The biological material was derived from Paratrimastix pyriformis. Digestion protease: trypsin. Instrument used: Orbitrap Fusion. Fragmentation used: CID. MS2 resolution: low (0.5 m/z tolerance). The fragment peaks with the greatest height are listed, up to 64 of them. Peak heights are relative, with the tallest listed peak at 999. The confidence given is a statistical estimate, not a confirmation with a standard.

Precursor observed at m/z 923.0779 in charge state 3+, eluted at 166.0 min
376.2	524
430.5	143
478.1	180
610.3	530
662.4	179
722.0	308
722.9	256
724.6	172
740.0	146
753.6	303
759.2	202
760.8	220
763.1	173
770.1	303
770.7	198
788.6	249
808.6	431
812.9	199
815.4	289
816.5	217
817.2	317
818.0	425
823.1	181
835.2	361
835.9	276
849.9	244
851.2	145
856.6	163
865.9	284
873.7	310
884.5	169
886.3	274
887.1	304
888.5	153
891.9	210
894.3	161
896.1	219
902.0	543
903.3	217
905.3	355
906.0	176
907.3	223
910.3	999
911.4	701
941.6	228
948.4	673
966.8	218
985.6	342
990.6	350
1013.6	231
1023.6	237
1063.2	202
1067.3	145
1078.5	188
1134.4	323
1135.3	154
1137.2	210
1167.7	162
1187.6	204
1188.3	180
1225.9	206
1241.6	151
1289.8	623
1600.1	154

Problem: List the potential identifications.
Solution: [Acetyl]-M[Oxidation]QC[Carbamidomethyl]DEIIWQC[Carbamidomethyl]VNQSFC[Carbamidomethyl]SFK[TMT6plex] [confident]

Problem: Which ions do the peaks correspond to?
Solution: y1 (376.2), b3 (478.1), y3 (610.3), b5 (722.0), y10++ (753.6), y4 (770.1), y11++ or b6-H2O (817.2), b6 (835.2), y12++ (910.3), y13++ (966.8), b15-H2O++ (990.6), y14++ (1023.6), b8 (1134.4), b8 isotope (1135.3), b18-H2O++ (1187.6), y17++ (1225.9), y18++ (1289.8)

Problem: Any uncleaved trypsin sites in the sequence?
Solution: None present.

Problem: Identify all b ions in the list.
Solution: b3, b5, b6 and b8.

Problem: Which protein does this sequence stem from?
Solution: Protein MAK16 homolog (PAPYR_2647, A0ABQ8URN0), residues 1 to 19.